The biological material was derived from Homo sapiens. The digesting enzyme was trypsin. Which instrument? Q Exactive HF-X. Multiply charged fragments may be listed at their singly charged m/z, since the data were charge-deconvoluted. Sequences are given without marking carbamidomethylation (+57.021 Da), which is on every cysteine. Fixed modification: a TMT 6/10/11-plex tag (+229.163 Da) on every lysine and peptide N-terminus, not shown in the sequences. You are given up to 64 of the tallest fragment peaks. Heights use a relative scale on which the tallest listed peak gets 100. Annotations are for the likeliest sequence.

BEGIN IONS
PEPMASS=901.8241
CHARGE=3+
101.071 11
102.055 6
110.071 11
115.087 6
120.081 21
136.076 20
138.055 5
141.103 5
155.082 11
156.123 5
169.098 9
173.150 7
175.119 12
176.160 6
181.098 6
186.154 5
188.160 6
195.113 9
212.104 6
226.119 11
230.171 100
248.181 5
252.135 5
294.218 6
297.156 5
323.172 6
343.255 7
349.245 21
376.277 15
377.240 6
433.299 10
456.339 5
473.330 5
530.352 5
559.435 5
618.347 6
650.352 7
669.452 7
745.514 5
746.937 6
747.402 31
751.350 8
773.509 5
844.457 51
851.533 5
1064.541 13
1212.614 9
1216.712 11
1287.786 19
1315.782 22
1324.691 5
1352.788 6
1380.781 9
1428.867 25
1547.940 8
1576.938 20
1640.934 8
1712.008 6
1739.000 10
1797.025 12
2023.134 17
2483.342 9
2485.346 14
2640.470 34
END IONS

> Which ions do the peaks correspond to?
y1 (376.277), y2 (433.299), y4 (650.352), y5 (747.402), y6 (844.457), y8 (1064.541), y10 (1324.691), b1 (377.240), b10^2 (746.937), b4-CH4SO (618.347), b8-CH4SO (1216.712), b9-CH4SO (1315.782), b10-CH4SO (1428.867), b12-CH4SO (1739.000), a1 (349.245), int(GPP) (252.135), F immonium (120.081), Y immonium (136.076), intact tag (230.171)

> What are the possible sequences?
FGM[Oxidation]TPSKGVLFYGPPGCGK
ID confidence: 99%

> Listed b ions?
b1 and b10.

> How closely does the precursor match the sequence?
By calculation the m/z is 901.8250, which means an error of -1.0 ppm.

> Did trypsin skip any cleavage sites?
1, after K7.